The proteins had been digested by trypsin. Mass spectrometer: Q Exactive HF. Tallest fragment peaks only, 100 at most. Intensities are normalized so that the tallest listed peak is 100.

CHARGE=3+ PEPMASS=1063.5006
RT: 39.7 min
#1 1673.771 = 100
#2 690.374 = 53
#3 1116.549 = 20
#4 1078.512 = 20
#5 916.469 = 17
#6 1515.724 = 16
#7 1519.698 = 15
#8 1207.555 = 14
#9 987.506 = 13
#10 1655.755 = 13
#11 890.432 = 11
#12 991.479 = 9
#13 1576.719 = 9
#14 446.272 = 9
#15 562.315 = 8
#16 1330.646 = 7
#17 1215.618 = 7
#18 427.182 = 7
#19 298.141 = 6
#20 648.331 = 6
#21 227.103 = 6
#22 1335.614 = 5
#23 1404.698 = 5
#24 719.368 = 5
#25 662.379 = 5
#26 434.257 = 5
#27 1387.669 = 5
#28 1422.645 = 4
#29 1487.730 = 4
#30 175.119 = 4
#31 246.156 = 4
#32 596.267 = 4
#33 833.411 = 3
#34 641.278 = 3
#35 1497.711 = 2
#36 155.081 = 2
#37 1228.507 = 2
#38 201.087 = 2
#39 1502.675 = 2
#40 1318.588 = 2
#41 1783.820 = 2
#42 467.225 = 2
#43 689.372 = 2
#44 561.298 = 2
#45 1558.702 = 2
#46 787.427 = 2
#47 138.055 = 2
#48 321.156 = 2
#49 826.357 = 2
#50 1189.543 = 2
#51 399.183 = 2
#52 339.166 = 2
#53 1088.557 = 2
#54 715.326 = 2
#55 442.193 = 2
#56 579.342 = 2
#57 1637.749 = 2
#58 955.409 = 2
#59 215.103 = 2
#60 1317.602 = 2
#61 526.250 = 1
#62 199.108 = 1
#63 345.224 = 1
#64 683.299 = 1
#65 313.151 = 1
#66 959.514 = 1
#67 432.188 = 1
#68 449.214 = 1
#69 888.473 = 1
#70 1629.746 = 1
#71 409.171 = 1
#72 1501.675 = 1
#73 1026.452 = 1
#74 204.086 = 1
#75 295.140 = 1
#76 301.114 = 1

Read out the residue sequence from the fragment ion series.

Charge 3+ and m/z 1063.5006 put the neutral mass of the precursor at 3187.480 Da.

y series, read from the C-terminus, starting from water plus a proton (19.018):
y1 175.119: +156.101 = R
y2 246.156: +71.037 = A
y3 345.224: +99.068 = V
y4 446.272: +101.048 = T
y5 561.298: +115.026 = D
y6 648.331: +87.033 = S
y7 719.368: +71.037 = A
y8 833.411: +114.043 = N
y9 890.432: +57.021 = G
y10 991.479: +101.047 = T
y11 1078.512: +87.033 = S
y12 1207.555: +129.043 = E
y13 1335.614: +128.059 = Q
y14 1422.645: +87.031 = S
y15 1519.698: +97.053 = P
y16 1576.719: +57.021 = G
y17 1673.771: +97.052 = P
Final y -> MH+: 1514.72 = a gap (residues unknown)

b series, N-terminal residue first, counted from a proton (1.007):
b1 434.257: +433.250 = E with the terminal +304.21
b2 562.315: +128.058 = Q
b3 690.374: +128.059 = Q
b4 787.427: +97.053 = P
b5 916.469: +129.042 = E
b6 987.506: +71.037 = A
b7 1116.549: +129.043 = E
b8 1215.618: +99.069 = V
b9 1330.646: +115.028 = D
b10 1387.669: +57.023 = G
b11 1515.724: +128.055 = Q

Answer: the peptide is [TMTpro]-EQQPEAEVDGQPGPSQESTGNASDTVAR, with calculated mass 3187.483 Da.

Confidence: confident, 99%
Fragment ions:
  175.119 y1
  246.156 y2
  345.224 y3
  446.272 y4
  561.298 y5
  648.331 y6
  719.368 y7
  833.411 y8
  890.432 y9
  991.479 y10
  1078.512 y11
  1207.555 y12
  1335.614 y13
  1422.645 y14
  1519.698 y15
  1576.719 y16
  1673.771 y17
  434.257 b1
  562.315 b2
  690.374 b3
  787.427 b4
  916.469 b5
  987.506 b6
  1116.549 b7
  1215.618 b8
  1330.646 b9
  1387.669 b10
  1515.724 b11
  1189.543 y12-H2O
  1317.602 y13-H2O
  1318.588 y13-NH3
  1501.675 y15-H2O
  1502.675 y15-NH3
  1558.702 y16-H2O
  1655.755 y17-H2O
  1783.820 y18-H2O
  1497.711 b11-H2O
  662.379 a3
  888.473 a5
  959.514 a6
  1088.557 a7
  1487.730 a11
  155.081 int(PG)
  199.108 int(PE-CO)
  201.087 int(EA)
  215.103 int(VD)
  227.103 int(PE)
  295.140 int(PSQ-H2O)
  298.141 int(PEA)
  301.114 int(DGQ)
  313.151 int(PSQ)
  339.166 int(PGPS)
  427.182 int(PEAE)
  442.193 int(PSQE)
  467.225 int(PGPSQ)
  526.250 int(PEAEV)
  596.267 int(PGPSQE)
  641.278 int(PEAEVD)